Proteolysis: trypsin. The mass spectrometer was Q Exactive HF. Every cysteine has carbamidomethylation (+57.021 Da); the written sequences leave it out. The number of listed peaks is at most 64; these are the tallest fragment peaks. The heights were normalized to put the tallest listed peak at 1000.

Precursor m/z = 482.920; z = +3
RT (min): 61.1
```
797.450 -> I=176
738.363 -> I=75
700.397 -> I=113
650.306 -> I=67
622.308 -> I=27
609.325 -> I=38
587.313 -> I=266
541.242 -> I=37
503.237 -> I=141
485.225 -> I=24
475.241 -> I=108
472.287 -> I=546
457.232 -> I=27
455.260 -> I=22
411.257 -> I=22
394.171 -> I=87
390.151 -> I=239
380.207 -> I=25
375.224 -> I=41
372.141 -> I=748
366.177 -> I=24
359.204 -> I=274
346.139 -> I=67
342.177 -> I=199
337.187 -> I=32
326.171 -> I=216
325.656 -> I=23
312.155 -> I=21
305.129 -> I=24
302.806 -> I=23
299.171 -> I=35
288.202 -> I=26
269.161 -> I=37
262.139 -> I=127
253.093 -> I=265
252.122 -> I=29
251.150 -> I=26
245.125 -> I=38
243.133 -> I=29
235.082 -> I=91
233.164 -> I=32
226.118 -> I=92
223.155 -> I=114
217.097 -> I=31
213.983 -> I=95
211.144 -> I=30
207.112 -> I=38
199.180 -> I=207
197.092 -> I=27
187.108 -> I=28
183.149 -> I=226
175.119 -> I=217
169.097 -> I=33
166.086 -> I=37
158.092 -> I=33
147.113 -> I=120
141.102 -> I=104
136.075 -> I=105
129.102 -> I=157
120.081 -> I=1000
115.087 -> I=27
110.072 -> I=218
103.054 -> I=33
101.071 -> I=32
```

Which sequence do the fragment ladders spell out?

For precursor m/z 482.920 and charge 3+: neutral mass 1445.738 Da.

y series read C-terminus first; origin at water plus a proton (19.018):
y1 175.119: +156.101 = R
y3 359.204: +184.085 = possibly P + S (order not shown)
y4 472.287: +113.083 = L/I
y5 587.313: +115.026 = D
y6 700.397: +113.084 = L/I
y7 797.450: +97.053 = P
Interval from the last y ion to the full peptide (MH+): 649.30 = a stretch of undetermined residues

The b series is read from the N-terminus and starts from a proton (1.007):
b2 253.093: +252.086 = possibly D + H (order not shown)
b3 390.151: +137.058 = H
b4 503.237: +113.086 = L/I
b5 650.306: +147.069 = F

Putting the steps together: [252.086]HLFPLDL[184.085]R. This is not a full sequence. L is written for L/I.

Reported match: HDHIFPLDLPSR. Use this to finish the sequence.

HD weighs 252.086, for the gap of 252.086.
PS weighs 184.085, for the gap of 184.085.
Peptide mass: 1445.742 Da (calculated).

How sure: almost certain
Assignments: imm F at 120.08, b3-H2O at 372.14, y4 at 472.29, y3 at 359.20, y5 at 587.31, b2 at 253.09, b3 at 390.15, int PL-CO at 183.15, imm H at 110.07, y1 at 175.12, int PLD at 326.17, y3-NH3 at 342.18, y7 at 797.45, b4 at 503.24, int HI-CO at 223.16, y6 at 700.40, a4 at 475.24, b2-H2O at 235.08, b5 at 650.31, y2-NH3 at 245.13, y1-NH3 at 158.09, int PL at 211.14, b4^2 at 252.12, a5 at 622.31, int HI at 251.15, int DHI at 366.18, b4-H2O at 485.23, b5^2 at 325.66, y4-NH3 at 455.26